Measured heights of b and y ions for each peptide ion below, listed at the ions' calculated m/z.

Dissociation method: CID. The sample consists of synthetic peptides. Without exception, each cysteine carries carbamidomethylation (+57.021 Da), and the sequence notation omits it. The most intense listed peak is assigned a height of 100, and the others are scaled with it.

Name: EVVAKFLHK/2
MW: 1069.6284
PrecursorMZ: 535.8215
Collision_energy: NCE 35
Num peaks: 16
229.12 3 b2+
284.17 2 y2+
328.19 2 b3+
372.23 1 y6++
397.26 1 y3+
399.22 1 b4+
421.77 11 y7++
462.77 6 b8++
471.30 6 y8++
527.32 100 b5+
544.32 3 y4+
672.42 4 y5+
743.46 7 y6+
787.47 2 b7+
842.52 6 y7+
924.53 9 b8+

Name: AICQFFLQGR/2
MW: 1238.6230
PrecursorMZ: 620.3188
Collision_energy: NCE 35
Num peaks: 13
185.13 1 b2+
232.14 13 y2+
345.16 9 b3+
360.20 18 y3+
473.22 26 b4+
528.26 100 y8++
584.80 5 y9++
767.35 37 b6+
880.44 11 b7+
895.48 21 y7+
1008.50 14 b8+
1055.51 12 y8+
1065.52 2 b9+

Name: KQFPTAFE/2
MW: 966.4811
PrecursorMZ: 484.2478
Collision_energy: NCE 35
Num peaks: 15
148.06 21 y1+
257.16 13 b2+
295.13 74 y2+
337.19 2 b6++
366.17 10 y3+
404.23 93 b3+
410.72 49 b7++
467.21 20 y4+
501.28 6 b4+
564.27 89 y5+
602.33 16 b5+
673.37 80 b6+
711.33 34 y6+
820.44 100 b7+
839.39 2 y7+

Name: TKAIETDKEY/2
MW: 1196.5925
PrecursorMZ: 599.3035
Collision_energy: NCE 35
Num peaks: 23
182.08 3 y1+
230.15 22 b2+
301.19 10 b3+
311.12 3 y2+
328.15 1 y5++
380.20 2 b7++
414.27 21 b4+
439.22 22 y3+
444.25 2 b8++
449.21 2 y7++
484.73 9 y8++
508.77 80 b9++
543.31 21 b5+
548.78 7 y9++
554.25 16 y4+
644.36 6 b6+
655.29 26 y5+
759.39 28 b7+
784.34 46 y6+
887.48 34 b8+
897.42 39 y7+
968.46 100 y8+
1016.53 10 b9+

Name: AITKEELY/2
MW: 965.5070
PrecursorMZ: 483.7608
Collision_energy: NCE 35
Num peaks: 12
182.08 61 y1+
185.13 24 b2+
286.18 4 b3+
295.17 8 y2+
391.70 2 y6++
393.22 14 b7++
448.24 4 y7++
543.31 2 b5+
672.36 10 b6+
681.35 6 y5+
782.39 100 y6+
785.44 90 b7+

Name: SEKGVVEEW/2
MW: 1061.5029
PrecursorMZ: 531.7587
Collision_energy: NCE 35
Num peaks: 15
205.10 50 y1+
217.08 6 b2+
334.14 16 y2+
345.18 5 b3+
402.20 3 b4+
429.71 8 b8++
463.18 32 y3+
501.27 47 b5+
562.25 28 y4+
600.34 79 b6+
661.32 2 y5+
718.34 9 y6+
729.38 41 b7+
846.44 16 y7+
858.42 100 b8+

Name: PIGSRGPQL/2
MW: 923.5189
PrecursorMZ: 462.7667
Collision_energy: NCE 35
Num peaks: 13
211.14 19 b2+
268.17 2 b3+
357.21 2 y3+
397.22 38 b8++
414.23 5 y4+
511.30 3 b5+
568.32 2 b6+
570.34 2 y5+
657.37 4 y6+
665.37 1 b7+
714.39 100 y7+
793.43 2 b8+
827.47 9 y8+